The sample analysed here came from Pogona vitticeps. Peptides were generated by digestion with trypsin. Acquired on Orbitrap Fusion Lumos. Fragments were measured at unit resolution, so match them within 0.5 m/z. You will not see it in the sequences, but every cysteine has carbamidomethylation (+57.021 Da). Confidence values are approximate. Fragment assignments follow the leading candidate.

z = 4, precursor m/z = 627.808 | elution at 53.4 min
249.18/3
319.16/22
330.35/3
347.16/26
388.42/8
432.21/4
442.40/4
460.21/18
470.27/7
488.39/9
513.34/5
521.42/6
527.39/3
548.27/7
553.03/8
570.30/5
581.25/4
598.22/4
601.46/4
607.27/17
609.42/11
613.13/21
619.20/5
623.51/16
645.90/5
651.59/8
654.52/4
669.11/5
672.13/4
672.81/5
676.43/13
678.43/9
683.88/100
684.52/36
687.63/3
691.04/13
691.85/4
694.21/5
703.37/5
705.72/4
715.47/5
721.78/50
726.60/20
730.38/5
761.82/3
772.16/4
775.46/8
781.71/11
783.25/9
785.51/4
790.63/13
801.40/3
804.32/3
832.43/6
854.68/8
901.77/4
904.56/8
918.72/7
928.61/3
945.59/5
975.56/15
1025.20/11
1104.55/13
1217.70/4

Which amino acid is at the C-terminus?
Lysine [K].

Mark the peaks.
319.16 → a(2)
347.16 → b(2)
432.21 → a(3)
460.21 → b(3)
488.39 → y(10)++
548.27 → y(6)
553.03 → y(11)++
609.42 → y(12)++
613.13 → y(17)+++
623.51 → precursor-H2O++++
676.43 → y(7)
683.88 → y(19)+++
691.04 → y(13)++
721.78 → y(20)+++
726.60 → y(14)++
775.46 → y(8)
783.25 → b(6)-H2O
790.63 → y(15)++
801.40 → b(6)
854.68 → y(16)++
904.56 → y(9)
975.56 → y(10)
1025.20 → y(19)++
1104.55 → y(11)
1217.70 → y(12)

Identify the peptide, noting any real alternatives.
* CWIPDEKQAYIEAEVKESAGGK, 99%

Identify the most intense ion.
m/z 683.88 represents y(19)+++, namely the last 19 residues (PDEKQAYIEAEVKESAGGK), charge 3+.

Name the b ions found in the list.
b2, b3 and b6.

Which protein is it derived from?
Myosin-15 isoform X1 (MYH15, A0ABM5FX89), residues 35 to 56.

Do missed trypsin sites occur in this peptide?
Total missed: 2 (after K7 and K16).